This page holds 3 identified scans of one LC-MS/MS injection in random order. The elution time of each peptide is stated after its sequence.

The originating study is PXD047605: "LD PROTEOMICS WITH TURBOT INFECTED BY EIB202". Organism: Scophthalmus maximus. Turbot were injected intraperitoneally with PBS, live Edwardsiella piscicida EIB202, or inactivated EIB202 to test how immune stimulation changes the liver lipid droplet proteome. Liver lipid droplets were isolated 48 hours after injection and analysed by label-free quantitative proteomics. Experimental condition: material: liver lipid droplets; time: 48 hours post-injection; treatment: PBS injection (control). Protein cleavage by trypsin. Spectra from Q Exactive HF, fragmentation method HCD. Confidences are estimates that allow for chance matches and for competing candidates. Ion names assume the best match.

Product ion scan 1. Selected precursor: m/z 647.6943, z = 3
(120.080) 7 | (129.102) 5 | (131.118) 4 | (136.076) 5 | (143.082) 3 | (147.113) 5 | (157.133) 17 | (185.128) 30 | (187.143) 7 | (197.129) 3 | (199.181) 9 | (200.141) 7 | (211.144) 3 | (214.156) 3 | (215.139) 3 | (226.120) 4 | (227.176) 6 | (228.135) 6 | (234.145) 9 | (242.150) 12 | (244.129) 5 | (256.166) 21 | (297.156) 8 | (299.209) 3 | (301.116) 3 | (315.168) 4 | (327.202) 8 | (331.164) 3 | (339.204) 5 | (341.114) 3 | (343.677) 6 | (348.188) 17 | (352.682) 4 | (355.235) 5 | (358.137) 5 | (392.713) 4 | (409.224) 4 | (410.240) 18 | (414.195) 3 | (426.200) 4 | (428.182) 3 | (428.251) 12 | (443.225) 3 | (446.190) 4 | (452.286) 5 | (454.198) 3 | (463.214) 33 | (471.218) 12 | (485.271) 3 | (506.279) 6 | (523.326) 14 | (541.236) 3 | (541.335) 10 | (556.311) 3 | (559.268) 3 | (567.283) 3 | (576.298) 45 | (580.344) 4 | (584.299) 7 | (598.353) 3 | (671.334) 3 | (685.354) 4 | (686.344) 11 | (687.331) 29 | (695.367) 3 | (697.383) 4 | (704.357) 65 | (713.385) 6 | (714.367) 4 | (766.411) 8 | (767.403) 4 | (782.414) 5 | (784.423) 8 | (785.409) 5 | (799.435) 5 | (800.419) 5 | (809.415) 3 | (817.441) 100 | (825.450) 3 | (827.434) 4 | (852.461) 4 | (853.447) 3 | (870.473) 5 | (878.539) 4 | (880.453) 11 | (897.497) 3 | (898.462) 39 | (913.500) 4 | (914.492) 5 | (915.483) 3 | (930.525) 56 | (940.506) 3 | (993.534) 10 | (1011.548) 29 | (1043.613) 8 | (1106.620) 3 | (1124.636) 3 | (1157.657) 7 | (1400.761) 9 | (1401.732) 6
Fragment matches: y1-H2O = 129.10, internal AA = 143.08, y1 = 147.11, a2 = 157.13, b2 = 185.13, internal TI-CO = 187.14, internal TI-H2O = 197.13, internal IL-CO = 199.18, internal NI-CO = 200.14, internal LQ-CO = 214.16, internal TI = 215.14, internal AAT-H2O = 226.12, internal IL = 227.18, internal NI = 228.14, y2 = 234.15, internal LQ = 242.15, internal AAT = 244.13, b3 = 256.17, a4 = 299.21, internal N[Deamidated]AN = 301.12, internal AAAT = 315.17, b4 = 327.20, y3-NH3 = 331.16, y6-H2O²⁺ = 343.68, y3 = 348.19, y6²⁺ = 352.68, internal LLQ = 355.24, internal GN[Deamidated]AN = 358.14, y7²⁺ = 409.22, b5-H2O = 410.24, internal N[Deamidated]ANI = 414.20, b5 = 428.25, y4-NH3 = 446.19, y4 = 463.21, internal QIDN = 471.22, b6-H2O = 523.33, b6 = 541.34, y5-NH3 = 559.27, y5 = 576.30, b7-H2O = 580.34, b7 = 598.35, y6-H2O = 686.34, y6-NH3 = 687.33, b8-H2O = 695.37, y6 = 704.36, b8 = 713.39, b9-H2O = 766.41, b9 = 784.42, y7-H2O = 799.44, y7-NH3 = 800.42, y7 = 817.44, a10 = 870.47, b10-H2O = 880.45, b10 = 898.46, y8-NH3 = 913.50, y18²⁺ = 914.49, y8 = 930.53, b11-H2O = 993.53, b11 = 1011.55, y9 = 1043.61, b12-H2O = 1106.62, b12 = 1124.64, y10 = 1157.66
Possible peptides:
- IAAATIGN[Deamidated]ANILLQIDNSK (prob. 98%)
Retention time: 66.3 min

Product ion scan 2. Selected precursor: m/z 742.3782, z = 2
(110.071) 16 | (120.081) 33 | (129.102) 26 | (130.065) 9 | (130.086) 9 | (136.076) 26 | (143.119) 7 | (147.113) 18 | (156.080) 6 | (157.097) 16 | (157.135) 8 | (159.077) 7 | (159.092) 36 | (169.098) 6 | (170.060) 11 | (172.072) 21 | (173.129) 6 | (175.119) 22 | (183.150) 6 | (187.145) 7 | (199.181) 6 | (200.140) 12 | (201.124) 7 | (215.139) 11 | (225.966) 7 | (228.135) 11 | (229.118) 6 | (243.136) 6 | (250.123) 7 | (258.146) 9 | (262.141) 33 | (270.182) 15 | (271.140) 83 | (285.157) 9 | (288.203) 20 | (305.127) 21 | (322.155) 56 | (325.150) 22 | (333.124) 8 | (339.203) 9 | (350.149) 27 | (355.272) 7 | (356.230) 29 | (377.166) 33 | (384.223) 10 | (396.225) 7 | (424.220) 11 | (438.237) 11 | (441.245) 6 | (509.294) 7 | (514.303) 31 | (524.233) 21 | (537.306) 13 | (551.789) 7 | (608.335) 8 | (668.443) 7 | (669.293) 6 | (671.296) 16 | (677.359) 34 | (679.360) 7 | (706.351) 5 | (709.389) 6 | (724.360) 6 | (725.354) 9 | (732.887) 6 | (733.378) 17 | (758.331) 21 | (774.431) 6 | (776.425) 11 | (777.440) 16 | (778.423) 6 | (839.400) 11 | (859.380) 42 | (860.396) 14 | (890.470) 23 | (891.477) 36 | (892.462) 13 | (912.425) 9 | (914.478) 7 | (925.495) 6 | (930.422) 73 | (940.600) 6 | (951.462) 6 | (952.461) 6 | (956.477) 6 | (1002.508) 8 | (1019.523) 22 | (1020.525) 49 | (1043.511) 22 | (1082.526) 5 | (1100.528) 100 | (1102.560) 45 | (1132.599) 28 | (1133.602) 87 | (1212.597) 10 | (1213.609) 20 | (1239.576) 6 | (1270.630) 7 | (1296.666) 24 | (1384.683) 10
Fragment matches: immonium F = 120.08, a2 = 129.10, y1-NH3 = 130.09, y1 = 147.11, b2 = 157.10, y2 = 262.14, b3 = 271.14, internal GNL = 285.16, a4 = 356.23, y3 = 377.17, b4 = 384.22, b5-NH3 = 424.22, b5 = 441.25, y4 = 524.23, b6-NH3 = 537.31, b7-NH3 = 608.34, y5 = 671.30, b8-NH3 = 709.39, precursor-H2O²⁺ = 733.38, y6 = 758.33, y7 = 859.38, y8 = 930.42, y9 = 1043.51, y10-H2O = 1082.53, y10 = 1100.53, y11 = 1213.61, y13 = 1384.68
Possible peptides:
- VGNLGLATSFFN[Deamidated]DK (prob. 99%)
Retention time: 59.7 min

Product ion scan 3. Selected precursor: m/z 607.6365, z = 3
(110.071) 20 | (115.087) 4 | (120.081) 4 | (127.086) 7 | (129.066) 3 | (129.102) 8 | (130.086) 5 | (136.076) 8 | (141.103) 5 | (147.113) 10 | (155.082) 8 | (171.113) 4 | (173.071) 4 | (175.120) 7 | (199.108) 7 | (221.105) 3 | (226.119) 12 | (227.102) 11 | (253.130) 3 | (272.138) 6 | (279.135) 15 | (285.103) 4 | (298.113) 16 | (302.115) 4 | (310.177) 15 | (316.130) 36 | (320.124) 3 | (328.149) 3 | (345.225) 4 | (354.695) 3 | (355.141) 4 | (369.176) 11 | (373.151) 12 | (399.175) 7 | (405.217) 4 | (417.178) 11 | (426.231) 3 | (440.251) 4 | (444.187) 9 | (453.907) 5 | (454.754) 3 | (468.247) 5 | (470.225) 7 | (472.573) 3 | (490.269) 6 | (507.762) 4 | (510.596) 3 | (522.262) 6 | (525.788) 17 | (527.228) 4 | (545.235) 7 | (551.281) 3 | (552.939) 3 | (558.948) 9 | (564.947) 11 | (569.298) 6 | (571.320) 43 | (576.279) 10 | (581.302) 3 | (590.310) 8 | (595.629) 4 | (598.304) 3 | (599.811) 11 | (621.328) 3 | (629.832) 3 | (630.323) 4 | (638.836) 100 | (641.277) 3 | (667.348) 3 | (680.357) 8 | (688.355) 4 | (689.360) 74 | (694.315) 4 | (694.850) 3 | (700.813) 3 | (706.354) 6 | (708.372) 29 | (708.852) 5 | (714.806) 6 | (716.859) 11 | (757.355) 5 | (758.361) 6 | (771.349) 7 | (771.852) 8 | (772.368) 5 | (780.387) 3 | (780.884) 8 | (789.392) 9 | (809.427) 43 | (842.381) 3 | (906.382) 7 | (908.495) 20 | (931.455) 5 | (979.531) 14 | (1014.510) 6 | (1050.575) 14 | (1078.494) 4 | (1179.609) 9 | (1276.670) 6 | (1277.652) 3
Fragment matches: immonium H = 110.07, internal GP-CO = 127.09, b2 = 129.07, internal GP = 155.08, internal AV = 171.11, y1 = 175.12, internal TP = 199.11, b3 = 226.12, internal PE = 227.10, internal W[Dioxidation]T-H2O = 302.12, internal PW[Dioxidation] = 316.13, internal W[Dioxidation]T = 320.12, internal TPE = 328.15, y3 = 345.23, y6²⁺ = 354.70, internal PEAA = 369.18, internal GPW[Dioxidation] = 373.15, y7²⁺ = 405.22, internal PW[Dioxidation]T = 417.18, b4 = 444.19, y8²⁺ = 454.75, internal PEAAV = 468.25, y9²⁺ = 490.27, y10²⁺ = 525.79, b5-H2O = 527.23, b5 = 545.24, y15³⁺ = 564.95, y5 = 571.32, y11-H2O²⁺ = 581.30, y11²⁺ = 590.31, y12-H2O²⁺ = 629.83, y12-NH3²⁺ = 630.32, y12²⁺ = 638.84, y13-H2O²⁺ = 680.36, y13²⁺ = 689.36, y6 = 708.37, y14-H2O²⁺ = 789.39, y7 = 809.43, y8 = 908.50, y9 = 979.53, y10 = 1050.58, y11 = 1179.61, y12 = 1276.67
Possible peptides:
- AGPW[Dioxidation]TPEAAVTHPEAVR (prob. 90%)
Retention time: 21.5 min